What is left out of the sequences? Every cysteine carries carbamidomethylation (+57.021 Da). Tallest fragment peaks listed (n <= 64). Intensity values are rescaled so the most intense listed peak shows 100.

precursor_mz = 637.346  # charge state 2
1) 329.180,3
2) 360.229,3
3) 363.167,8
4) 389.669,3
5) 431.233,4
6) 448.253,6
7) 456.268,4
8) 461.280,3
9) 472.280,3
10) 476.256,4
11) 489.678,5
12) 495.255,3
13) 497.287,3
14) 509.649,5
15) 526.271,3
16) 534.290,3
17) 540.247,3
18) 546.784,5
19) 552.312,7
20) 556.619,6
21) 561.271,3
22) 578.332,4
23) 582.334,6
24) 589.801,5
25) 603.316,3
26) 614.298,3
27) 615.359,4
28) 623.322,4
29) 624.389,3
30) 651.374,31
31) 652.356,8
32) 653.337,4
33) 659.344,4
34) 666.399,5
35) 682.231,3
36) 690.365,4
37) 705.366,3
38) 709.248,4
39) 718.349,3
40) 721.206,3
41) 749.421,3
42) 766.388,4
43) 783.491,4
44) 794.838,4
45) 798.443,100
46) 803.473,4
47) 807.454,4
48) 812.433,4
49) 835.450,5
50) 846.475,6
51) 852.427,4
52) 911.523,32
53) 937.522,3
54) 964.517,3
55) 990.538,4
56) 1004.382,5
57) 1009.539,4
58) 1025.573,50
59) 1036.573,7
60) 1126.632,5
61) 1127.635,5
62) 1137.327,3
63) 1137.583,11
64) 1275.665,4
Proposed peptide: FTNIFVYEIK
ID confidence: confident
Could also be: nothing close
Matched intensity: 56% | Cleavages seen: 6 of 9 | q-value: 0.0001 | Order not shown by the fragments: Y7-K10
Peaks accounted for:
internal-IFV: 360.229
b3: 363.167
y7 2+: 456.268
b4: 476.256
y4-H2O: 534.290
y4: 552.312
b5: 623.322
y5: 651.374
b6-NH3: 705.366
y6: 798.443
y7: 911.523
y8: 1025.573
y9: 1126.632
y9 M+1: 1127.635

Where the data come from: The material is from Phytophthora nicotianae. Recorded for this sample: material: zoospore flagella membrane fraction; time: zoospore stage; medium: V8 liquid medium, then 2% water agar for 7 days, zoospores released in water; extract: membrane-enriched (Mem-PER), SDS-PAGE gel band in-gel tryptic digest. Proteins were subjected to digestion with trypsin. The data come from timsTOF Pro.